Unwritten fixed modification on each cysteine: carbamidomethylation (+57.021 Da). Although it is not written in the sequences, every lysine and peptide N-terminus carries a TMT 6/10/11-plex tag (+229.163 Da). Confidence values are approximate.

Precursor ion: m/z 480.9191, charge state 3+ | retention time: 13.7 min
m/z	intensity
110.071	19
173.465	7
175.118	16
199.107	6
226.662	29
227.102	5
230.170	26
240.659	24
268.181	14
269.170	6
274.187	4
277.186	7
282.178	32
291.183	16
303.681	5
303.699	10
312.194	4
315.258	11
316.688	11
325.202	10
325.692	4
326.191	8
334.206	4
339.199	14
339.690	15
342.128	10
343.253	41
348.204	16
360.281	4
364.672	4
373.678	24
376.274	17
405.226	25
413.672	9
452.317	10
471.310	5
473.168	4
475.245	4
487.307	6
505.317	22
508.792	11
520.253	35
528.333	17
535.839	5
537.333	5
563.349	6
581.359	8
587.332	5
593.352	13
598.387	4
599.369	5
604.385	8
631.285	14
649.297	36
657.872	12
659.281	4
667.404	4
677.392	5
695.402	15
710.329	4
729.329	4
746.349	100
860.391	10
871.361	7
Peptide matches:
#1 LHTNPEDMVR (0.99)
PTMs: only the fixed ones
Chemical formula: C58[13C]4H102N17[15N]O19S
Theoretical neutral mass: 1439.7394 Da
Precursor mass error: -2.7 ppm
Intensity explained: 67%
Cleavages seen: 9 of 9
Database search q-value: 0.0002
Taxon: Chaetomium thermophilum
Observed mass: 1439.735 Da
Order not shown by the fragments: none
What each peak is:
110.071	19	immonium H
173.465	7	?
175.118	16	y1
199.107	6	internal-PE-28
226.662	29	?
227.102	5	internal-PE
230.170	26	tag ion
240.659	24	b2^2+
268.181	14	?
269.170	6	?
274.187	4	y2
277.186	7	?
282.178	32	b3-18^2+
291.183	16	b3^2+
303.681	5	?
303.699	10	?
312.194	4	?
315.258	11	a1
316.688	11	?
325.202	10	?
325.692	4	?
326.191	8	?
334.206	4	?
339.199	14	b4-18^2+
339.690	15	b4-17^2+
342.128	10	internal-PED
343.253	41	b1
348.204	16	b4^2+
360.281	4	?
364.672	4	y6-18^2+
373.678	24	y6^2+
376.274	17	?
405.226	25	y3
413.672	9	?
452.317	10	a2
471.310	5	?
473.168	4	internal-PEDM
475.245	4	parent-17^3+
487.307	6	?
505.317	22	?
508.792	11	?
520.253	35	y4
528.333	17	?
535.839	5	?
537.333	5	?
563.349	6	b3-18
581.359	8	b3
587.332	5	?
593.352	13	?
598.387	4	?
599.369	5	?
604.385	8	?
631.285	14	y5-18
649.297	36	y5
657.872	12	?
659.281	4	?
667.404	4	a4
677.392	5	b4-18
695.402	15	b4
710.329	4	?
729.329	4	y6-17
746.349	100	y6
860.391	10	y7
871.361	7	?

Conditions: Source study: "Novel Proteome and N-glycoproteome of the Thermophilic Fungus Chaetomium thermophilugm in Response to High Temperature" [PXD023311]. Organism(s): Thermochaetoides thermophila. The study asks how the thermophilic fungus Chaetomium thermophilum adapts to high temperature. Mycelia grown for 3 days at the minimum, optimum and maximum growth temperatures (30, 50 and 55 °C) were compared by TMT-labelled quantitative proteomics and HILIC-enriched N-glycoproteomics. Conditions of this sample: strain: CGMCC 3.17990; material: mycelium; medium: CCM medium; time: 3 days growth; temperature: 30, 50 and 55 °C mixed in one TMT set; fraction: 14. enzyme=trypsin. MS instrument: Q Exactive Plus | fragmentation: HCD.